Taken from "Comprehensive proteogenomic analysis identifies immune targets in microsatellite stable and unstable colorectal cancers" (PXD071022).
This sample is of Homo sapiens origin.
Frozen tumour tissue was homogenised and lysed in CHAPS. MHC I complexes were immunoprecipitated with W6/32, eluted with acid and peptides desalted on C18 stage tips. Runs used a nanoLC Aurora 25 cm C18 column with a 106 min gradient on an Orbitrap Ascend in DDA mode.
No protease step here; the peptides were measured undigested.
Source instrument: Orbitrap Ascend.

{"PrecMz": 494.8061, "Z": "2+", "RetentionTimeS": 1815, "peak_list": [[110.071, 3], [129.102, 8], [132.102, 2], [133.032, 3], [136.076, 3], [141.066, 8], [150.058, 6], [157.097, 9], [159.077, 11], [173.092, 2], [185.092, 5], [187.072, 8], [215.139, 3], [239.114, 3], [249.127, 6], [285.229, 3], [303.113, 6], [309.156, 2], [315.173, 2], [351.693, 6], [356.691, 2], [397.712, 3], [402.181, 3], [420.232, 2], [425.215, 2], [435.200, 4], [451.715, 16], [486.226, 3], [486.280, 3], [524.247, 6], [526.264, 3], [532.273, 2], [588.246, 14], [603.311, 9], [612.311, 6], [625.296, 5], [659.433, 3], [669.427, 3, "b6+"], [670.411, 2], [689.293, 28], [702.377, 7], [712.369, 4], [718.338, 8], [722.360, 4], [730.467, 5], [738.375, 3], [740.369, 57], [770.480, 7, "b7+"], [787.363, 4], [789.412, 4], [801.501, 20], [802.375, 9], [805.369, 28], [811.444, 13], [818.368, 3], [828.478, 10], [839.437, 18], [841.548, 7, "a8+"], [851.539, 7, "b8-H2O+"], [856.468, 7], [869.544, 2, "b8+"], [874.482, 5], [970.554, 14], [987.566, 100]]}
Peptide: KEKVLATVT
Est. probability: 0.50
Measured neutral mass: 987.598 Da
Probably mixed in: GEITGEVHM[Oxidation], charge 2, m/z 494.72; its peaks: b2+ at 187.07 | y2+ at 303.11 | y3+ at 402.18 | y5+ at 588.25 | y6+ at 689.29 | y7+ at 802.38